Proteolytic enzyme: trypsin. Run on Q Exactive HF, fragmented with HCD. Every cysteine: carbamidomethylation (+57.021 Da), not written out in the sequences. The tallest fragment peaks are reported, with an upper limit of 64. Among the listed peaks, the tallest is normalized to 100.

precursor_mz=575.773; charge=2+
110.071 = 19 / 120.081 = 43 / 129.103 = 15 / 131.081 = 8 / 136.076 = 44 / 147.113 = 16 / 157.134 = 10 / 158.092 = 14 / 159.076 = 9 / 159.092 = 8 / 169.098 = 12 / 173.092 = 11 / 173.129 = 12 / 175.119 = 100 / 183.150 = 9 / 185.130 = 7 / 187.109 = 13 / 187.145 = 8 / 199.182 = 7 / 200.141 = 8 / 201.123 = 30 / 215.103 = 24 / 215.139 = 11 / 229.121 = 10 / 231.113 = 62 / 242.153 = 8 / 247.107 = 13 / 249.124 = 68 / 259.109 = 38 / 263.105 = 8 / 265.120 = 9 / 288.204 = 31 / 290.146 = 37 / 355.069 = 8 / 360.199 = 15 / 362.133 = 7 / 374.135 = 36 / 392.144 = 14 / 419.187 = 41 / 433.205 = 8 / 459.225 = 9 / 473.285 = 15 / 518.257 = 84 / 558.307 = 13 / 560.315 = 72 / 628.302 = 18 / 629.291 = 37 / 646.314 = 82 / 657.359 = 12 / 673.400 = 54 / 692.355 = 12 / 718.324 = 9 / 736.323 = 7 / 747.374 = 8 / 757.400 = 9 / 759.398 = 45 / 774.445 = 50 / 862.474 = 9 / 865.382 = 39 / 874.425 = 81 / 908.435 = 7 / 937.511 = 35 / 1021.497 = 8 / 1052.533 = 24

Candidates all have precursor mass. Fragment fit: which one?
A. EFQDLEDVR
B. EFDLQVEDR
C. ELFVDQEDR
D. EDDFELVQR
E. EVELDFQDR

Option B, EFDLQVEDR. Matched fragment ions of the b and y series: 4 for A, 9 for B, 4 for C, 2 for D and 4 for E.

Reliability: 99%
Assignments:
y(1) 175.119
y(4) 518.257
y(5) 646.314
y(7) 874.425
a(2) 249.124
y(6) 759.398
Imm-F 120.081
y(3) 419.187
b(2)-H2O 259.109
y(2) 290.146
y(5)-NH3 629.291
b(3)-H2O 374.135
y(5)-H2O 628.302
b(3) 392.144
y(1)-NH3 158.092
int. FD 263.105
y(8) 1021.497
Apparently also in the isolation window: VDYTLSIANR, charge 2, m/z 576.30; its peaks: b(2) 215.103, y(3) 360.199, y(4) 473.285, y(5) 560.315, y(6) 673.400, y(7) 774.445, y(8) 937.511, y(9) 1052.533